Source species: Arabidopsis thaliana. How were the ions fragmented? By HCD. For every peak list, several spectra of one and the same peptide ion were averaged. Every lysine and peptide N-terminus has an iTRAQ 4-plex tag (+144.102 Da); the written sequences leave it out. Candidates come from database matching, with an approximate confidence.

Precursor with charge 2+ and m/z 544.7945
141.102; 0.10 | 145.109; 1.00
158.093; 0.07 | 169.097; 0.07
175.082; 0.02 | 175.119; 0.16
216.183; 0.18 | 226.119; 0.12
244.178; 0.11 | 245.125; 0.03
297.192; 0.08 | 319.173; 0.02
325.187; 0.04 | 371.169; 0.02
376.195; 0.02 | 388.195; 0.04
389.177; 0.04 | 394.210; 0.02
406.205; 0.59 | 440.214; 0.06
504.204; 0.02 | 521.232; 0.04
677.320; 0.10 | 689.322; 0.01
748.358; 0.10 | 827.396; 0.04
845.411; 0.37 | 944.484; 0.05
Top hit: VPAGVDSGSR
Estimated confidence: 99%
Mods: only the fixed ones
Molecular formula: C42[13C]3H77N14[15N]O16
Share of listed intensity explained: 94%
Annotated peaks:
* 175.119 = y1
* 319.173 = y3
* 406.205 = y4
* 521.232 = y5
* 677.320 = y7
* 748.358 = y8
* 845.411 = y9
* 244.178 = b1
* 158.093 = y1-NH3
* 245.125 = y2-NH3
* 388.195 = y4-H2O
* 389.177 = y4-NH3
* 504.204 = y5-NH3
* 827.396 = y9-H2O
* 216.183 = a1
* 141.102 = internal PA-CO
* 169.097 = internal PA
* 226.119 = internal PAG
* 325.187 = internal PAGV
* 440.214 = internal PAGVD
* 145.109 = tag ion